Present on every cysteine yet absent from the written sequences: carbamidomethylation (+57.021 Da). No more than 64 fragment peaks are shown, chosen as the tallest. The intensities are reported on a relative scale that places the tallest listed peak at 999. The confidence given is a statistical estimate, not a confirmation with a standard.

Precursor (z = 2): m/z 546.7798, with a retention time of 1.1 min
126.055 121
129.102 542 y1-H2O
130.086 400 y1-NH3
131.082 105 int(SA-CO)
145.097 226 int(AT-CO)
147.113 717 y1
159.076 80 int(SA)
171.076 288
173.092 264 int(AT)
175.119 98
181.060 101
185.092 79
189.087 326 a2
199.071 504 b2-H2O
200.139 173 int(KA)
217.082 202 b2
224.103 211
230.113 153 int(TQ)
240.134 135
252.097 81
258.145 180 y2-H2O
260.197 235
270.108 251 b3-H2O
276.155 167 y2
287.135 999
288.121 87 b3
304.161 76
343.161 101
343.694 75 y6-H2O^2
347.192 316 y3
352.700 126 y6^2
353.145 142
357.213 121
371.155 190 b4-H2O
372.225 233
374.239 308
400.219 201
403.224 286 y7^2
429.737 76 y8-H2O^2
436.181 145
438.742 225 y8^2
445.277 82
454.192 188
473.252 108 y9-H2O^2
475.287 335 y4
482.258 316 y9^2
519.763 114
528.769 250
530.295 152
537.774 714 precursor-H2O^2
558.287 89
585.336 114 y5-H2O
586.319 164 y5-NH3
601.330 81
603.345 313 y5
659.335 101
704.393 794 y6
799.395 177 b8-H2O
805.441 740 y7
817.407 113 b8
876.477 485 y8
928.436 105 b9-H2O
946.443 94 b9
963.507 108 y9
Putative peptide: ESATTQKAEK [99%]
Modifications: none
Molecular formula: C44H77N13O19
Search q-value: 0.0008
From protein: Rhodopsin (RHO, P02699)
Residues: 239-248
Species: Bos taurus
Precursor neutral mass: 1091.545 Da
Specificity: one end was not made by the enzyme

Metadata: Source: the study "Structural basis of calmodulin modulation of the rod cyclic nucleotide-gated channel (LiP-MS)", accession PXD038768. Biological source: Bos taurus. Sample details: material: rod outer segment membranes. The protein sample was treated with trypsin for digestion. For these measurements the instrument was Orbitrap Exploris 480 and fragmentation was done by HCD.